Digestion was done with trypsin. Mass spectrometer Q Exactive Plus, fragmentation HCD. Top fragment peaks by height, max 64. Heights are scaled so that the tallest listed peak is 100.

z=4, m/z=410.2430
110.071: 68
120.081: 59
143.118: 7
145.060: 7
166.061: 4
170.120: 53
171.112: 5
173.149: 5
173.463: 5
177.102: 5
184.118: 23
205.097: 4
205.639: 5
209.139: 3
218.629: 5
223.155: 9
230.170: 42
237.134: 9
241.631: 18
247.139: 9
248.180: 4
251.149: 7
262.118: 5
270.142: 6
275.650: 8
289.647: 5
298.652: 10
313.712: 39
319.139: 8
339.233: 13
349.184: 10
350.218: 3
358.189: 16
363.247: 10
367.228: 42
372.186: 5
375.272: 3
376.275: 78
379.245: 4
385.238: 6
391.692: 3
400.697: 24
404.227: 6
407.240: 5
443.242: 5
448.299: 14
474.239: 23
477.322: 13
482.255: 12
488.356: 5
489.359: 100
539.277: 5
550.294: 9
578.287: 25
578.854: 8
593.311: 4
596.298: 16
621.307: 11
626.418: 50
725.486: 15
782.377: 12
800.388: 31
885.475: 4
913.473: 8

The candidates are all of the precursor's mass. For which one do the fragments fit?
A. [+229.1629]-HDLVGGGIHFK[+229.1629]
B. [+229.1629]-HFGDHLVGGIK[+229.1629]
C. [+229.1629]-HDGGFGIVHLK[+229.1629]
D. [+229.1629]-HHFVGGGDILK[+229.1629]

C; [+229.1629]-HDGGFGIVHLK[+229.1629]. b and y ions with a match: 6 for A, 4 for B, 20 for C and 5 for D.

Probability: 0.99
Fragment assignments:
ion	m/z
imm H	110.071
imm F	120.081
internal-GI-CO	143.118
internal-GI	171.112
internal-GF-CO	177.102
b1++	184.118
internal-GF	205.097
internal-VH-CO	209.139
internal-HL-CO	223.155
tag ion	230.170
internal-VH	237.134
b2++	241.631
internal-HL	251.149
internal-GGF	262.118
b3++	270.142
b4-H2O++	289.647
b4++	298.652
y3++	313.712
internal-GGFG	319.139
a1	339.233
internal-IVH	350.218
y4++	363.247
b1	367.228
b5++	372.186
y1	376.275
b6-H2O++	391.692
b6++	400.697
internal-GIVH	407.240
y6++	448.299
b2	482.255
y2	489.359
b3	539.277
b4-H2O	578.287
y9++	578.854
b4	596.298
y3	626.418
y4	725.486
b6-H2O	782.377
b6	800.388
a7	885.475
b7	913.473